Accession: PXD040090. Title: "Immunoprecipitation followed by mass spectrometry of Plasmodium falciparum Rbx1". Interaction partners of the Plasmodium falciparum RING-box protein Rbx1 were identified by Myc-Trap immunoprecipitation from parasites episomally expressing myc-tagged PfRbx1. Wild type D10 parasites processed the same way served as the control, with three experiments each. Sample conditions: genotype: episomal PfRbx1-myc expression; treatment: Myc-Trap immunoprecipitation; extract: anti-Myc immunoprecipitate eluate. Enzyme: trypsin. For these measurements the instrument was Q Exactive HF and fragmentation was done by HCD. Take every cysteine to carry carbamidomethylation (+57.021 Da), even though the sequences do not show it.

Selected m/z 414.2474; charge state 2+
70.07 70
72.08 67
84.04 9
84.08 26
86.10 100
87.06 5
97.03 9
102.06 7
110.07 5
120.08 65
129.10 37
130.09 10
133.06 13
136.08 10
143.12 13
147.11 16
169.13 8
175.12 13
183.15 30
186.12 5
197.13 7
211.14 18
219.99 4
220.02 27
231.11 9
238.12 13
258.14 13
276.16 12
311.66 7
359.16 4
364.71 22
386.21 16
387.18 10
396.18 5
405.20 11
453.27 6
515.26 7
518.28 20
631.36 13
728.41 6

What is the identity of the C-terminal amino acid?
Lysine [K].

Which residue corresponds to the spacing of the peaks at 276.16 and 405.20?
The gap amounts to 129.04; the matching residue is glutamate (E) at residue mass 129.04.

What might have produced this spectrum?
1) VPIIEEK (99%)

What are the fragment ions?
[(86.10, "immonium L/I"), (70.07, "immonium P"), (72.08, "immonium V"), (129.10, "y1-H2O"), (183.15, "internal-PI-CO"), (84.08, "immonium K-NH3"), (364.71, "y6++"), (518.28, "y4"), (211.14, "internal-PI"), (147.11, "y1"), (631.36, "y5"), (258.14, "y2-H2O"), (276.16, "y2"), (405.20, "y3"), (130.09, "y1-NH3"), (387.18, "y3-H2O"), (84.04, "immonium E-H2O"), (169.13, "a2"), (197.13, "b2"), (102.06, "immonium E"), (453.27, "internal-PIIE"), (728.41, "y6")]